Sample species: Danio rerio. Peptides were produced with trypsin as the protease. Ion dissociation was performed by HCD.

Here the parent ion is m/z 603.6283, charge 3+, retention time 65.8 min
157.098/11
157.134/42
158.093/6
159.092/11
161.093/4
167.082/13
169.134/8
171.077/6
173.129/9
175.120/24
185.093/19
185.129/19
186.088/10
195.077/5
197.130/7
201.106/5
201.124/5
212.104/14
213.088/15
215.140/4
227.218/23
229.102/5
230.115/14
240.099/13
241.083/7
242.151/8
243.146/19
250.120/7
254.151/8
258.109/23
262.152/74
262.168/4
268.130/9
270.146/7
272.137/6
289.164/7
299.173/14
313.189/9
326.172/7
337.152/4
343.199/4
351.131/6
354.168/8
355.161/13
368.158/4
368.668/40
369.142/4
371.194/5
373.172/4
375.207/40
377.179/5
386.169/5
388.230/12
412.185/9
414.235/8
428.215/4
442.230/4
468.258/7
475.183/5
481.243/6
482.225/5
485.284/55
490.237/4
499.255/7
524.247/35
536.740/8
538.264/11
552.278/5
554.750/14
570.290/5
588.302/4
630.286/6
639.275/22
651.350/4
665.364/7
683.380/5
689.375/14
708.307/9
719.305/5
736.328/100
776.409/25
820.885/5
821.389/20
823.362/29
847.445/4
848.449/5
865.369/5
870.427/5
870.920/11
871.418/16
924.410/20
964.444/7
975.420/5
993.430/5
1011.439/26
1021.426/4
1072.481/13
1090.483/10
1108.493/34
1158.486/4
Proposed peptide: ALQTSSLPSTSPDFDSR
Confidence: confident
PTMs: none
Molecular formula: C76H121N21O30
Calculated monoisotopic mass: 1807.8588 Da
Mass error: +2.3 ppm
Bonds covered: 14 of 16
Taxon: Danio rerio
Specificity: one end was not made by the enzyme
Order taken from the database: A1-L2
Annotated peaks: 157.10 PS-CO internal | 157.13 a2 | 158.09 y1-NH3 | 167.08 PS-H2O internal | 173.13 SL-CO internal | 175.12 y1 | 185.09 PS internal | 185.13 b2 | 201.12 SL internal | 212.10 QT-H2O internal | 213.09 PD internal | 230.12 QT internal | 242.15 LQ internal | 262.15 y2 | 313.19 b3 | 343.20 LQT internal | 368.67 y6++ | 373.17 PSTS internal | 377.18 y3 | 412.19 y7++ | 414.24 b4 | 475.18 PDFD internal | 524.25 y4 | 554.75 y10++ | 570.29 b6-H2O | 588.30 b6 | 639.28 y5 | 683.38 b7-H2O | 719.31 y6-NH3 | 736.33 y6 | 823.36 y7 | 924.41 y8 | 993.43 y9-H2O | 1011.44 y9 | 1090.48 y10-H2O | 1108.49 y10